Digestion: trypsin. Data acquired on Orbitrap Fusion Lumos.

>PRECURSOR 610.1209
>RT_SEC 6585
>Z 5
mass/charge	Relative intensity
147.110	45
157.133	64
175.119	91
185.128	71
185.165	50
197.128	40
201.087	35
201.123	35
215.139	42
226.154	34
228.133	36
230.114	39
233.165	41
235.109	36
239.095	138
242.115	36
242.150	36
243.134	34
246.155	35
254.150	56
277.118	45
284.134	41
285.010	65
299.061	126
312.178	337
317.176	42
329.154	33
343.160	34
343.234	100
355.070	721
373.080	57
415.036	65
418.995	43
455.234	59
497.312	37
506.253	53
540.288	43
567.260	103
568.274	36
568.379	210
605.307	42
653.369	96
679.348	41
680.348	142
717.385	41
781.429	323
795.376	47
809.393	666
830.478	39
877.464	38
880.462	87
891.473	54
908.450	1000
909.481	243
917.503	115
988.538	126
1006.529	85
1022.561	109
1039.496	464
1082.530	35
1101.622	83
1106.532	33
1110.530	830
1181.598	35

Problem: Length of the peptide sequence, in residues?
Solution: Residue count: 28.

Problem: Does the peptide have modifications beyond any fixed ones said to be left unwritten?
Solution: None.

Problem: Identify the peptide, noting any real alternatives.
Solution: RGDTHIEVMAVLNDTTGTLLQGALLDHR
Estimated confidence: 99%

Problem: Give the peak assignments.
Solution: b8 = 908.450, b10 = 1110.530, b7 = 809.393, b9 = 1039.496, y2 = 312.178, y7 = 781.429, y8 = 909.481, b6 = 680.348, y9 = 1022.561, b5 = 567.260, y5 = 653.369, y1 = 175.119, a8 = 880.462, y8-18 = 891.473, y4 = 540.288, b11(2+) = 605.307, int. TL = 215.139, b5(2+) = 284.134, int. TL-18 = 197.128, int. LQ = 242.150, int. LN = 228.133, a10 = 1082.530, int. IE = 243.134, int. LND = 343.160, b3 = 329.154
Probable co-eluting peptide: IAEEEGVIASFDPKPVK (3+, m/z 610.33): y1 = 147.110, b2 = 185.128, y3 = 343.234, y5 = 568.379, y7 = 830.478, y8 = 917.503, y9 = 988.538, y10 = 1101.622